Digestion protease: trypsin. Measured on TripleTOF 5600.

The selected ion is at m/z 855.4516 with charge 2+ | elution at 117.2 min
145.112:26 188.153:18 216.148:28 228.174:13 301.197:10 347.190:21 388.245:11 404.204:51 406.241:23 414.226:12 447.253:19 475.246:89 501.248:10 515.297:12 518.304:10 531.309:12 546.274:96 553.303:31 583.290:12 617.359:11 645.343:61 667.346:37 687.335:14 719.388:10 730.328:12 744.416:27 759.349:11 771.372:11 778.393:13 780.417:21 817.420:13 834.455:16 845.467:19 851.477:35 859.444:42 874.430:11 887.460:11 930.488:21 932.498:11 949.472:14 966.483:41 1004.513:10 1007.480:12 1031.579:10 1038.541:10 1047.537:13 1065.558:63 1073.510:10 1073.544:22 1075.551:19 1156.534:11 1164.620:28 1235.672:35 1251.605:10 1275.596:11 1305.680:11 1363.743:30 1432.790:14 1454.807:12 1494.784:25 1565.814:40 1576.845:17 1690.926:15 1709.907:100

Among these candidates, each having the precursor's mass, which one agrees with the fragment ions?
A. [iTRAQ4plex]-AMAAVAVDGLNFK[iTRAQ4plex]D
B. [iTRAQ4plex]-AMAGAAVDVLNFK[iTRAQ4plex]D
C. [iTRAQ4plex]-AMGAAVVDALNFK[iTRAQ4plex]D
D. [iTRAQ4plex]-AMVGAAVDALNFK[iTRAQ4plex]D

It is C, [iTRAQ4plex]-AMGAAVVDALNFK[iTRAQ4plex]D.

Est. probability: 0.99
Ion assignments:
1709.907: prec
546.274: b5
475.246: b4
1065.558: y8
645.343: b6
404.204: b3
859.444: b8
966.483: y7
667.346: y4
851.477: y6
1235.672: y10
553.303: y3
1363.743: y12
216.148: b1
1164.620: y9
744.416: b7
1494.784: y13
406.241: y2
347.190: b2
780.417: b13-NH3^2+
930.488: b9
188.153: a1
1576.845: b13
834.455: y6-NH3
949.472: y7-NH3